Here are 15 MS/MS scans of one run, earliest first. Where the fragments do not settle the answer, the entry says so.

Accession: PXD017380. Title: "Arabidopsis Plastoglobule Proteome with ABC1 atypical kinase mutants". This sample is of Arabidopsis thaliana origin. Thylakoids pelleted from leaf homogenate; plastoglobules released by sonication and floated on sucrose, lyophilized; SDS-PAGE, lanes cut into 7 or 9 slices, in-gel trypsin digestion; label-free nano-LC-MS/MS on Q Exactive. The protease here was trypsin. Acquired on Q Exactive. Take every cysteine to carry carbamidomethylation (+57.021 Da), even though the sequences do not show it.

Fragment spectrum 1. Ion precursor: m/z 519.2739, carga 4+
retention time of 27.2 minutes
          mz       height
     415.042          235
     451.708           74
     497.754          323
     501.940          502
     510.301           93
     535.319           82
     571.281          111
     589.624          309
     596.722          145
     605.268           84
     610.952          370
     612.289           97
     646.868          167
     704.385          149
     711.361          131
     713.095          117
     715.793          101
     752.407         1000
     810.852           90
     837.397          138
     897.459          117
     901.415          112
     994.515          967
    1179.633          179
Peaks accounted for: 612.289 (y5), 711.361 (y6), 897.459 (y8), 994.515 (y9), 497.754 (y9++), 1179.633 (y11), 646.868 (y12++), 752.407 (y14++), 501.940 (y14+++), 571.281 (b6)
Top hit: SAEPSVPNIGKPSVVNHEGR (0.90)
Explained intensity: 63%
Neutral mass: 2073.066 Da
Peptide ends: one end was not made by the enzyme

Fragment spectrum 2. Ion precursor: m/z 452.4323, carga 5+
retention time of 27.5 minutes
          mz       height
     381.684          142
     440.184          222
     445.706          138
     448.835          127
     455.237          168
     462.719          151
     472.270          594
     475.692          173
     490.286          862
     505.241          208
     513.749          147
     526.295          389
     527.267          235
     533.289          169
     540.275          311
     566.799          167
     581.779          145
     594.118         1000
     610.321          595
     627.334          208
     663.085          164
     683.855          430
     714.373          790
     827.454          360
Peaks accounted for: 490.286 (y3), 627.334 (y4), 714.373 (y5), 827.454 (y6), 381.684 (b7++), 445.706 (b9++), 472.270 (y3-H2O), 610.321 (y4-NH3), 526.295 (y8-NH3++), 448.835 (p-H2O^5)
Top hit: THAISHDAGYHQLISHW(ox)LR (0.35)
Neutral mass: 2257.125 Da

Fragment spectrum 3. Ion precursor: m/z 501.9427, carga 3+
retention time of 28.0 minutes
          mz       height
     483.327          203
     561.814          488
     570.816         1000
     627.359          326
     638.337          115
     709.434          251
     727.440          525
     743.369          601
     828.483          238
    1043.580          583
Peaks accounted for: 727.440 (y6), 828.483 (y7), 1043.580 (y9), 570.816 (y10++), 627.359 (y11++), 483.327 (y4-H2O), 709.434 (y6-H2O), 561.814 (y10-H2O++)
Top hit: SYLPSQTPEP(ox)LKK (0.20); or SYLPSQTP(ox)EPLKK (0.15)
Same sequence; the site is what is uncertain.
Neutral mass: 1502.806 Da

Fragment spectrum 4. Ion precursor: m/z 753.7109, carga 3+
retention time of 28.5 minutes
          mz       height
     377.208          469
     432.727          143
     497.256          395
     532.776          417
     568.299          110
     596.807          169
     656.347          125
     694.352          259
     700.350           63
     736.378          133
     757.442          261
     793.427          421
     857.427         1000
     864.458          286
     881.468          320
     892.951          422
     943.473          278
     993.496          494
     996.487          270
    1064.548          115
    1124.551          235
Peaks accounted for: 656.347 (y5), 377.208 (y6++), 881.468 (y8), 996.487 (y9), 1124.551 (y11), 694.352 (b8), 793.427 (b9), 864.458 (b10), 993.496 (b11), 1064.548 (b12), 736.378 (y6-NH3), 432.727 (y8-NH3++)
Top hit: PPAGQTAAVAEAAGADGAPPQQQR (0.90)
Explained intensity: 51%
Neutral mass: 2258.111 Da
Peptide ends: one end was not made by the enzyme

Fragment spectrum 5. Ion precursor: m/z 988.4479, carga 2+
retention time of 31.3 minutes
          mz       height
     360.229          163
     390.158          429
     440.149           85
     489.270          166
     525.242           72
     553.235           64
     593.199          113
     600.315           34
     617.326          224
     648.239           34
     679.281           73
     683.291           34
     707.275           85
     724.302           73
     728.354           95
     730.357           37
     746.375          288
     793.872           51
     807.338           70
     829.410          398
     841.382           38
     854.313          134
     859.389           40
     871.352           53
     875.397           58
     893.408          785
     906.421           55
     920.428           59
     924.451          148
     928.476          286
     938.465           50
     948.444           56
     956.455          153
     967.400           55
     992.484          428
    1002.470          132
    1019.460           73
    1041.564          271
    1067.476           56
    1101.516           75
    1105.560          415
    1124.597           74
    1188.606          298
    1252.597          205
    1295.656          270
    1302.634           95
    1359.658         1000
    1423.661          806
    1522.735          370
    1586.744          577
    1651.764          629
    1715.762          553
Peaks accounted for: 360.229 (y3), 489.270 (y4), 617.326 (y5), 746.375 (y6), 1252.597 (y10), 1423.661 (y12), 1586.744 (y13), 793.872 (y13++), 1715.762 (y14), 553.235 (b4), 724.302 (b6), 600.315 (y5-NH3), 728.354 (y6-H2O), 859.389 (y7-H2O), 707.275 (b6-NH3), 525.242 (a4), 956.455 (p-CH4SO++), 440.149 (internal-M(ox)EY)
Top hit: LM(ox)EYGNM(diox)LVMEQENVK (0.75); or LM(ox)EYGNMLVM(diox)EQENVK (0.15)
Same sequence; the site is what is uncertain.
Neutral mass: 1974.881 Da

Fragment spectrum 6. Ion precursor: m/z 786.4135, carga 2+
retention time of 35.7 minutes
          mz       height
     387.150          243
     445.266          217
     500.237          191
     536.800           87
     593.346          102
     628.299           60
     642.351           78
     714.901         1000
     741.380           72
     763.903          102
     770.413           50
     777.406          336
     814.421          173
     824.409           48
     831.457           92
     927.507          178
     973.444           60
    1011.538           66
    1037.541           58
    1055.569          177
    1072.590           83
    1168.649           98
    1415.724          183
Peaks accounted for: 445.266 (y3), 831.457 (y7), 1072.590 (y9), 536.800 (y9++), 593.346 (y10++), 714.901 (y13++), 387.150 (b4), 500.237 (b5), 628.299 (b6), 741.380 (b7), 814.421 (y7-NH3), 927.507 (y8-NH3), 1055.569 (y9-NH3), 1168.649 (y10-NH3), 824.409 (b8-H2O), 777.406 (p-H2O++)
Top hit: (fo)-DGSVLQLTAVDNRR (0.40)
Neutral mass: 1570.812 Da

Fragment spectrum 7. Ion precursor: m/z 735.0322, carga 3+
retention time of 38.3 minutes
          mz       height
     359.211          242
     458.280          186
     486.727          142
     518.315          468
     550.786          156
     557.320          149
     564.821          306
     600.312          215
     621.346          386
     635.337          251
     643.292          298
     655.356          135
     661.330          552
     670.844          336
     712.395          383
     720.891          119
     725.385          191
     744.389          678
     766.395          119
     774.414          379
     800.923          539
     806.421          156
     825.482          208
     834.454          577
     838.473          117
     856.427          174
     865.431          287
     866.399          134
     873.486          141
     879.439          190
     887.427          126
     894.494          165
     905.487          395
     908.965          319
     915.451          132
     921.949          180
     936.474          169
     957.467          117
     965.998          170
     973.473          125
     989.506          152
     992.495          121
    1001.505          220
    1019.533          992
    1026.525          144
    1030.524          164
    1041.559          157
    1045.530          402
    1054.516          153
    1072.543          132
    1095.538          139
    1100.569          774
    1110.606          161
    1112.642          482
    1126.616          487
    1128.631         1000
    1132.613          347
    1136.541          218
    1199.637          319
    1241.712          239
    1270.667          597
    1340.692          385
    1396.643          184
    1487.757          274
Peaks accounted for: 766.395 (y6), 894.494 (y7), 1041.559 (y8), 635.337 (y10++), 1340.692 (y11), 670.844 (y11++), 1487.757 (y12), 744.389 (y12++), 800.923 (y13++), 865.431 (y14++), 908.965 (y15++), 965.998 (y16++), 1001.505 (y17++), 856.427 (y14-H2O++), 957.467 (y16-NH3++), 992.495 (y17-H2O++)
Top hit: EAANSELFANNFKDLEYVK as its M+1 isotope (0.99)
Explained intensity: 23%
Neutral mass: 2202.075 Da (M+1 peak)

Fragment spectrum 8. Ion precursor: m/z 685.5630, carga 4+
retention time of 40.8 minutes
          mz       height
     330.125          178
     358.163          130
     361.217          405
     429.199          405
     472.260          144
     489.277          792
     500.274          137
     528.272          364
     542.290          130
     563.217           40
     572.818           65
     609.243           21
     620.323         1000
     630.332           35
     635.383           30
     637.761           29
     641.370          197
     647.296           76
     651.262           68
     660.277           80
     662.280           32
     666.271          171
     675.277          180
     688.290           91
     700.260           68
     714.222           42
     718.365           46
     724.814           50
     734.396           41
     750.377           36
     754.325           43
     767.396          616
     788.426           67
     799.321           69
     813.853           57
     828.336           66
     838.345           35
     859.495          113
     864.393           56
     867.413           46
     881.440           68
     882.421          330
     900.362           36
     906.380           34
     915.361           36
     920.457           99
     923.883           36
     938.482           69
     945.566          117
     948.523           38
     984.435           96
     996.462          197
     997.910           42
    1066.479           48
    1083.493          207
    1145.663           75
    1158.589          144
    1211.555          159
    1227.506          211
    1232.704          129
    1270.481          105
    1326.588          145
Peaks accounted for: 361.217 (y3), 489.277 (y4), 620.323 (y5), 767.396 (y6), 882.421 (y7), 996.462 (y8), 1083.493 (y9), 1211.555 (y11), 429.199 (b4), 528.272 (b5), 788.426 (b7), 984.435 (b9), 1227.506 (b11), 1326.588 (b12), 472.260 (y4-NH3), 750.377 (y6-NH3), 864.393 (y7-H2O), 1066.479 (y9-NH3), 500.274 (a5), 358.163 (internal-EEV)
Top hit: VAEEVIFGDENVTTGASNDFMQVSR + an aluminium ion in place of three protons (+23.958 Da) (site open) (0.90)
Neutral mass: 2738.223 Da

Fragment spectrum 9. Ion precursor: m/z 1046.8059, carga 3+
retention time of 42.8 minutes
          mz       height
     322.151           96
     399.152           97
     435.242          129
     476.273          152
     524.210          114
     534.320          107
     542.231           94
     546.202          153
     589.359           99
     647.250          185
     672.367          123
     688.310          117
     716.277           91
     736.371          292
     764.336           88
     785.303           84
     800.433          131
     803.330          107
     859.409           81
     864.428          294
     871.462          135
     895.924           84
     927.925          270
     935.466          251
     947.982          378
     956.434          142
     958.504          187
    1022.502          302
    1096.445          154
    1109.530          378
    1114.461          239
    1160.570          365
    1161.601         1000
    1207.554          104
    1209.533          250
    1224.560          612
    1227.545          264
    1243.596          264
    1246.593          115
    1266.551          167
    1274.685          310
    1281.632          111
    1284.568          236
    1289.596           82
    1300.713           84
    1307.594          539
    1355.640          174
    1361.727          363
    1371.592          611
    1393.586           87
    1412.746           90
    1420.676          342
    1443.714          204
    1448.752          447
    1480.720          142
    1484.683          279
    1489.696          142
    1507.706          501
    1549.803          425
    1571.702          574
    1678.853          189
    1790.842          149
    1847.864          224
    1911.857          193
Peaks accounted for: 1371.592 (y12), 1484.683 (y13), 1571.702 (y14), 927.925 (y16++), 1911.857 (y17), 956.434 (y17++), 1114.461 (b10), 1227.545 (b11), 1284.568 (b12), 764.336 (b7-NH3), 1096.445 (b10-H2O), 1209.533 (b11-H2O), 1266.551 (b12-H2O)
Top hit: QM(ox)VTTFGMSDIGPWSLM(diox)DSSAQSDVIMR (0.15); or QM(ox)VTTFGMSDIGPWSLMDSSAQSDVIM(diox)R (0.15)
Same sequence; the site is what is uncertain.
Neutral mass: 3137.396 Da

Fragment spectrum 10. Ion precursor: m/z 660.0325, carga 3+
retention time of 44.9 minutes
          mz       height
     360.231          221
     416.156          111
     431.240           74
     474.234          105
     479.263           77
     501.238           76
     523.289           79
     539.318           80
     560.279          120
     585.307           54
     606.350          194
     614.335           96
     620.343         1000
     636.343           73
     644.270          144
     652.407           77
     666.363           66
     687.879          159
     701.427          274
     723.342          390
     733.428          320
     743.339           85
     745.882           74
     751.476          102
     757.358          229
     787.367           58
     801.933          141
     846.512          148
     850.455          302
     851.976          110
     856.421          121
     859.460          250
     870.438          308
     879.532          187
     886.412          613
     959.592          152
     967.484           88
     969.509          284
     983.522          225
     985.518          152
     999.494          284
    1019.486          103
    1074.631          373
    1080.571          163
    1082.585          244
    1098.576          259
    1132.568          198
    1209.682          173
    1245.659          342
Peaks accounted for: -
Top hit: not identified
Neutral mass: 1977.076 Da

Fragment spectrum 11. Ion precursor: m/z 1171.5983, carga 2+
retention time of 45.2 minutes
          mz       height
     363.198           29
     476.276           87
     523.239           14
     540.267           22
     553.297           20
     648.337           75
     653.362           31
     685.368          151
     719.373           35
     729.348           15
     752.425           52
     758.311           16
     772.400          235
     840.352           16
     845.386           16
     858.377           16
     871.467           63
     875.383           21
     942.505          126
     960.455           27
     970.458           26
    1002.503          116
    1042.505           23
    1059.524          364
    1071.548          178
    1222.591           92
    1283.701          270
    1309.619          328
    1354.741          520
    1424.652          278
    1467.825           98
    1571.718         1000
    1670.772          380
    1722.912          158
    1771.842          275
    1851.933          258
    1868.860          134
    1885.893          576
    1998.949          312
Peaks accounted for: 685.368 (y6), 772.400 (y7), 871.467 (y8), 942.505 (y9), 1071.548 (y10), 1283.701 (y12), 1354.741 (y13), 1467.825 (y14), 1722.912 (y17), 875.383 (b8), 970.458 (b9-H2O)
Top hit: VDLYEN(-nh3)GTIAIVEAVSPELGNR (0.40)
Neutral mass: 2341.182 Da

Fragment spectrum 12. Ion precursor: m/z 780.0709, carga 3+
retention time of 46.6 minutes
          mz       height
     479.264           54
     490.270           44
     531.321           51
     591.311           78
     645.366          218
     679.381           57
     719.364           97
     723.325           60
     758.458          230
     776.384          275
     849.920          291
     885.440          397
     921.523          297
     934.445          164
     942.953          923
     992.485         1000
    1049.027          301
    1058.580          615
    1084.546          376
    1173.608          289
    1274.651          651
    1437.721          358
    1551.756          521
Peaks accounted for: 531.321 (y5), 645.366 (y6), 758.458 (y7), 921.523 (y8), 1058.580 (y9), 1173.608 (y10), 1274.651 (y11), 1437.721 (y12), 719.364 (y12++), 1551.756 (y13), 776.384 (y13++), 849.920 (y14++), 885.440 (y15++), 942.953 (y16++), 992.485 (y17++), 1049.027 (y18++), 1084.546 (y19++), 934.445 (y16-NH3++)
Top hit: AVALVDAFNYTDHYLNSVLGR (0.99)
Explained intensity: 96%
Neutral mass: 2337.191 Da
Peptide ends: one end was not made by the enzyme

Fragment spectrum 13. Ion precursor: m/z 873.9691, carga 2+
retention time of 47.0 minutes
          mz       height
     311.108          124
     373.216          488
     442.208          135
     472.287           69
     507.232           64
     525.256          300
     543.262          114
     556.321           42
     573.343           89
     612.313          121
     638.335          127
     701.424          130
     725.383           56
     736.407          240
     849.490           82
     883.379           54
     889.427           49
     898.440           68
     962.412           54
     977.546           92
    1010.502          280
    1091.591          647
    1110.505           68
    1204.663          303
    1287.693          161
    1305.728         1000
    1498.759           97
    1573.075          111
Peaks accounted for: 373.216 (y3), 472.287 (y4), 573.343 (y5), 736.407 (y6), 849.490 (y7), 977.546 (y8), 1091.591 (y9), 1204.663 (y10), 1305.728 (y11), 442.208 (b3), 543.262 (b4), 898.440 (b7), 556.321 (y5-NH3), 1287.693 (y11-H2O), 525.256 (b4-H2O), 638.335 (b5-H2O)
Top hit: (fo)-NWITINQLYTVPTR (0.85)
Explained intensity: 77%
Neutral mass: 1745.924 Da

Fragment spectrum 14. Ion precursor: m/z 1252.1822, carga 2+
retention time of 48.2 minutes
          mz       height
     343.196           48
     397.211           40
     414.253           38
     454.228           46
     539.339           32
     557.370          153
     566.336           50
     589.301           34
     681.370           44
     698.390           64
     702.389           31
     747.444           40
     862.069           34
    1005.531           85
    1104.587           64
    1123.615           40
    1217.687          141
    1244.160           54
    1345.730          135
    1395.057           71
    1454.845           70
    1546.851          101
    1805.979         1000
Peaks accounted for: 557.370 (y5), 747.444 (y6), 1005.531 (y8), 1104.587 (y9), 1217.687 (y10), 1345.730 (y11), 1805.979 (y15), 343.196 (b3), 698.390 (b7), 397.211 (b4-NH3), 454.228 (b5-NH3), 566.336 (b6-H2O), 681.370 (b7-NH3), 589.301 (internal-PYSIQ), 702.389 (internal-PYSIQL)
Top hit: QTLAGLNPYSIQLVEEW(kyn)PLISK (0.40)
Neutral mass: 2502.350 Da

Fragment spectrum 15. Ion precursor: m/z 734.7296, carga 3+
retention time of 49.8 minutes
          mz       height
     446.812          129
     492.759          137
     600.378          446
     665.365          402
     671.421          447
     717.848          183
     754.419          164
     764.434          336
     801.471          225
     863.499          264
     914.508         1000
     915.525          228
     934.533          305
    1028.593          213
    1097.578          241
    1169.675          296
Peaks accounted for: 665.365 (y5), 764.434 (y6), 863.499 (y7), 934.533 (y8), 1097.578 (y9)
Top hit: SLTSSTSSLGLAYAVVSW(kyn)LQK (0.35)
Neutral mass: 2201.167 Da